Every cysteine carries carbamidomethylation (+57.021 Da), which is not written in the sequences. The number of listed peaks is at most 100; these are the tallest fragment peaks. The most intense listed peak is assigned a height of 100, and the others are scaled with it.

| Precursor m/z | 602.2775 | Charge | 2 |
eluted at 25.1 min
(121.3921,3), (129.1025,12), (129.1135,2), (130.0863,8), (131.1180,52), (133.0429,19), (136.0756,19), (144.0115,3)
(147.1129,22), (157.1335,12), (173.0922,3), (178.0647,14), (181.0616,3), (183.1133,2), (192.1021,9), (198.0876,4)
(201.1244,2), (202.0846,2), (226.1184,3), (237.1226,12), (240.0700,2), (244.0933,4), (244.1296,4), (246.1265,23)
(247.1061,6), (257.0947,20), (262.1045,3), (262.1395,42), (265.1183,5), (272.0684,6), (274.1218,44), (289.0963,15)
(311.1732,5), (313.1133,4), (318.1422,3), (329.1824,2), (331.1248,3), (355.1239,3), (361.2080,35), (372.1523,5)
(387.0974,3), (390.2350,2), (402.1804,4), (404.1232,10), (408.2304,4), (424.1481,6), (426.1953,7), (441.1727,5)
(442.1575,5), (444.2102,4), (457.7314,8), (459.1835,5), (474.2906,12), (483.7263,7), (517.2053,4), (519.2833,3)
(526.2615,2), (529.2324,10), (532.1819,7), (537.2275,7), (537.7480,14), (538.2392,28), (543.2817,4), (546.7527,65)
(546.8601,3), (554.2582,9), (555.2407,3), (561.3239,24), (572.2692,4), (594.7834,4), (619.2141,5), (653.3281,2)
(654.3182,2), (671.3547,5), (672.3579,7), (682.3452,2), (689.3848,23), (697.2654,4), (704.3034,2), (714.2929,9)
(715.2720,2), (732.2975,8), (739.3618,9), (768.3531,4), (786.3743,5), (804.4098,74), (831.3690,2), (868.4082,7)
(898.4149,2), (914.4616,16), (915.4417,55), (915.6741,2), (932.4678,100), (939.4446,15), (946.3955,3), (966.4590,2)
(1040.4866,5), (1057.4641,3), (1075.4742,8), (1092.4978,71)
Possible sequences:
- YTAEGYEAATK [0.90]
Modified residues: none | Molecular formula: C53H78N12O20 | Theoretical neutral mass: 1202.5455 Da | Mass error: -4.2 ppm | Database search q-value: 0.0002 | Organism: Aspergillus oryzae | Precursor neutral mass: 1202.540 Da | Order taken from the database: A8-T10
Peaks accounted for: 129.10 y1-H2O, 130.09 y1-NH3, 136.08 imm. Y, 147.11 y1, 237.12 a2, 247.11 b2-H2O, 265.12 b2, 318.14 b3-H2O, 390.24 y4, 426.20 y8-NH3++, 519.28 y5, 682.35 y6, 739.36 y7, 868.41 y8, 939.44 y9, 1040.49 y10, 1057.46 b10

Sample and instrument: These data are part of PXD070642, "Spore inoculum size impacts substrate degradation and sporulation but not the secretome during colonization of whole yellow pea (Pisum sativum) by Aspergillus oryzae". Species listed for the study: Lathyrus oleraceus and Aspergillus oryzae RIB40. Sample details: material: aqueous extract of colonized pea; time: 7 days; medium: whole yellow pea (solid-state fermentation). Cleaved with trypsin. MS/MS acquired on Orbitrap Exploris 480.